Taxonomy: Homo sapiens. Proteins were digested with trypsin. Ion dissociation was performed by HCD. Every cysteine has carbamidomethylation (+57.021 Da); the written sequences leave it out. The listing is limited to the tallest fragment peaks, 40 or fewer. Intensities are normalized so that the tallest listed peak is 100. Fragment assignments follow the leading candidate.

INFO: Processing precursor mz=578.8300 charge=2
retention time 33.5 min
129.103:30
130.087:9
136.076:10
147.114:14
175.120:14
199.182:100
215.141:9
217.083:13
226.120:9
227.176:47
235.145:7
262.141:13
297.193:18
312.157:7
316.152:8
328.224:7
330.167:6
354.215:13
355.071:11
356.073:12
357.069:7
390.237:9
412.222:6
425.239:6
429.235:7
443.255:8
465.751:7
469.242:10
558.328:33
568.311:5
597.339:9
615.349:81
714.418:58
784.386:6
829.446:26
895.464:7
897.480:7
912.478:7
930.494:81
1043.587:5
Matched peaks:
- y1, 147.11
- y2, 262.14
- y3, 390.24
- y5, 558.33
- y6, 615.35
- y7, 714.42
- y8, 829.45
- y9, 930.49
- y9++, 465.75
- y10, 1043.59
- b2, 227.18
- b3, 328.22
- b4, 443.26
- y1-H2O, 129.10
- y1-NH3, 130.09
- y6-H2O, 597.34
- y9-H2O, 912.48
- b4-H2O, 425.24
- a2, 199.18
- internal LT, 215.14
- internal TD, 217.08
- internal GPA, 226.12
- internal PAK, 297.19
- internal LTD-H2O, 312.16
- internal TDV, 316.15
- internal LTD, 330.17
- internal GPAK, 354.22
- internal PAKD, 412.22
- internal LTDV, 429.24
Best match: LLTDVGPAKDK [high]
Molecular formula: C51H89N13O17
Matched intensity: 87%
Taxon: Homo sapiens